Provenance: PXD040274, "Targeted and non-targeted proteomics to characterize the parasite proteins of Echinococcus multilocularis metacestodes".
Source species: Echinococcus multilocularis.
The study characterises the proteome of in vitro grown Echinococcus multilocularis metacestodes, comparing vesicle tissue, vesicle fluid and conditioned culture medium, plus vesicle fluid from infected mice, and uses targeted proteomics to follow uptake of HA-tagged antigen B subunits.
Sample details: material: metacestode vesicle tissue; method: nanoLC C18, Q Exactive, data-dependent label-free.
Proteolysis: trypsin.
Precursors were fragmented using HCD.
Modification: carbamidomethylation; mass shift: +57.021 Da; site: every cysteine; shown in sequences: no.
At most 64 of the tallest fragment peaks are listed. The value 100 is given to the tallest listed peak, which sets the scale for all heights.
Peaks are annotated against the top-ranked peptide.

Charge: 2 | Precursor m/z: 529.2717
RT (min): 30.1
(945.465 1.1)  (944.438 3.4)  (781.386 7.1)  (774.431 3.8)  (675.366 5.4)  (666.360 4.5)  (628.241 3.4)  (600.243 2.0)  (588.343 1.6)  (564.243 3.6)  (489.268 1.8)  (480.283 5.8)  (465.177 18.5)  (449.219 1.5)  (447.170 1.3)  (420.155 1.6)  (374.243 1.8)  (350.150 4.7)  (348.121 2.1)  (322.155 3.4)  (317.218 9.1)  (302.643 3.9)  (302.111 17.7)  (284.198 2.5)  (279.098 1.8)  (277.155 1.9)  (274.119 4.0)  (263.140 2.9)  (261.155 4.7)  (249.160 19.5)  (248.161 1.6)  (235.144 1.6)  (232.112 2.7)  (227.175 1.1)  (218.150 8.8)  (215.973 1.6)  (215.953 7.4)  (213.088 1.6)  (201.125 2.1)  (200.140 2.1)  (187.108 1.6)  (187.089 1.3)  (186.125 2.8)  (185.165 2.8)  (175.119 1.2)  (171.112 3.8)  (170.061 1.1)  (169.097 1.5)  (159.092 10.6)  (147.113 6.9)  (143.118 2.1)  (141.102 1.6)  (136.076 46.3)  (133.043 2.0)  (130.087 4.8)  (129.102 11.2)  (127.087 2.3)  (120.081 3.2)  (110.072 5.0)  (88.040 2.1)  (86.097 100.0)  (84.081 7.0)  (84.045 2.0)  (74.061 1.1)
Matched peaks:
- 147.113: y_1 +K
- 218.150: y_2 +A
- 317.218: y_3 +V
- 480.283: y_4 +Y
- 666.360: y_5 +W
- 781.386: y_6 +D
- 277.155: b_2 +IY
- 129.102: y_1-H2O
- 130.087: y_1-NH3
- 200.140: y_2-H2O
- 201.125: y_2-NH3
- 249.160: a_2
- 143.118: internal-VA-CO
- 171.112: internal-VA
- 235.144: internal-YV-CO
- 263.140: internal-YV
- 274.119: internal-DW-CO
- 279.098: internal-YD
- 302.111: internal-DW
- 322.155: internal-WY-CO
- 350.150: internal-WY
- 449.219: internal-WYV
- 465.177: internal-YDW
- 564.243: internal-DWYV
- 628.241: internal-YDWY
- 84.081: imm K-NH3
- 86.097: imm L/I
- 88.040: imm D
- 136.076: imm Y
- 159.092: imm W
Possible sequences: {"IYDWYVAK": 0.99}
PTMs: none
Calculated monoisotopic mass: 1056.5280 Da
Precursor mass error: +0.8 ppm
Explained intensity: 79%
Backbone bonds with an ion: 6 of 7
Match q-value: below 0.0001
From protein: Transaldolase (EmuJ_000092800, A0A087VYA8)
Residues: 185-192
Residues the ladder does not order: I1-Y2